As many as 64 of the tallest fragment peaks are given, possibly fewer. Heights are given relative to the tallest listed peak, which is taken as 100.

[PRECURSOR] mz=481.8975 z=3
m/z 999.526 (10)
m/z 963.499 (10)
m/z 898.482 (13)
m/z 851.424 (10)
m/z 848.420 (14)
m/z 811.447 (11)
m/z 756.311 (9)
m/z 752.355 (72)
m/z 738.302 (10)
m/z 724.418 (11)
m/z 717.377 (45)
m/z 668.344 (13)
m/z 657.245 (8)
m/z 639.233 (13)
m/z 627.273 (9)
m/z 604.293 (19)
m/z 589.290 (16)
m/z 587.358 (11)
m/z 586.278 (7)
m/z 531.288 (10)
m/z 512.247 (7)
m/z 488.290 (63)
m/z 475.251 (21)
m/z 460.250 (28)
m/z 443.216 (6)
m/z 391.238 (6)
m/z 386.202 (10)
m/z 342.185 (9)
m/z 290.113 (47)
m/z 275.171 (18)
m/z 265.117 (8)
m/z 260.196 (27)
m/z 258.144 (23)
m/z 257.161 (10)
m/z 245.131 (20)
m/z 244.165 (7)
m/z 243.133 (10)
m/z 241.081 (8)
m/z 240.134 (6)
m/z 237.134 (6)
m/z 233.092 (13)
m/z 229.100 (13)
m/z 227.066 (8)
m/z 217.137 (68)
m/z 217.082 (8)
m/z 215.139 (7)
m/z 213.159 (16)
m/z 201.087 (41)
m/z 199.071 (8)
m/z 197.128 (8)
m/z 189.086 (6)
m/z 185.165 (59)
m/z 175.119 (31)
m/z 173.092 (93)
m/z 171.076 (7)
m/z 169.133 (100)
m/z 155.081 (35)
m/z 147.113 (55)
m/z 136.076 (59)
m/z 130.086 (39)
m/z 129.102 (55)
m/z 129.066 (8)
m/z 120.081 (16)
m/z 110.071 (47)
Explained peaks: H immonium = 110.071 | y1-18 = 129.102 | y1-17 = 130.086 | y1 = 147.113 | a2 = 173.092 | b2 = 201.087 | y2 = 260.196 | PML internal = 342.185 | y3 = 391.238 | y4 = 488.290 | y5 = 587.358 | y6 = 724.418 | y7 = 811.447 | y8 = 898.482 | y9 = 999.526
Sequence: AEEDTSSHVPMLK
Confidence in the match: secure, 99%
Competing matches: nothing close
Error: -0.3 ppm; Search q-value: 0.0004; Protein: Patronin-like isoform X1 (LOC118273629, A0A9R0DSF2); Observed mass: 1442.671 Da

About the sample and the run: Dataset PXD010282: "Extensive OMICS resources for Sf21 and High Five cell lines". Species listed for the study: Spodoptera frugiperda and Trichoplusia ni. Experimental condition: strain: Sf21; material: cells; extract: tryptic peptides, high pH reversed-phase prefractionated; method: MaxQuant Andromeda peak list, HCD FTMS. Protein digestion was performed with trypsin. The peak lists were processed by MaxQuant, which moves fragments of known charge to their 1+ m/z.